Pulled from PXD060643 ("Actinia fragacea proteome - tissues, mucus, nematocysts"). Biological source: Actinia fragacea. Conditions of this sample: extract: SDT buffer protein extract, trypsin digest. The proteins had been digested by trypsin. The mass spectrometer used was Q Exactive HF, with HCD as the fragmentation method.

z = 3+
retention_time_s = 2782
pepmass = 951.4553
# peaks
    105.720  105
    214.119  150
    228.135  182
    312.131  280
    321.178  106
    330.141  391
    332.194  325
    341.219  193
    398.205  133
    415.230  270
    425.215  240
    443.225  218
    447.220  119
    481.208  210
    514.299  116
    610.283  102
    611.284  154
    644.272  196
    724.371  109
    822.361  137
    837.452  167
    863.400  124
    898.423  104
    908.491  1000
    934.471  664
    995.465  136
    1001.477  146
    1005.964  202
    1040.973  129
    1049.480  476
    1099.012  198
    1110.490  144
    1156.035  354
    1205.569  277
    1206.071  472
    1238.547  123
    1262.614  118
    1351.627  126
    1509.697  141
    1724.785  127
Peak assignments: 321.178 (y(3)+), 481.208 (y(4)+), 644.272 (y(5)+), 995.465 (y(8)+), 1110.490 (y(9)+), 1238.547 (y(10)+), 1351.627 (y(11)+), 1509.697 (y(13)+), 1724.785 (y(15)+), 898.423 (y(16)++), 1005.964 (y(18)++), 1049.480 (y(19)++), 1099.012 (y(20)++), 1156.035 (y(21)++), 1205.569 (y(22)++), 330.141 (b(5)+), 443.225 (b(6)+), 1040.973 (y(19)-NH3++), 312.131 (b(5)-H2O+), 425.215 (b(6)-H2O+), 415.230 (a(6)+), 214.119 (internal VN), 341.219 (internal GAIV), 1206.071 (y(22)++ 13C)
Candidate: GSGGAIVNVSSQASQSALQDHTLYC(+57.02)SSK
Est. probability: 99%
PTMs: carbamidomethylation on C25; Explained intensity: 59%; Protein match: D-erythrulose reductase-like (LOC116308642, A0A6P8J5K9); Position in protein: 126-153; Precursor neutral mass: 2851.344 Da; Order taken from the database: G1-A5, S11-Q12, S14-Q15, S16-A17, H21-L23, S26-K28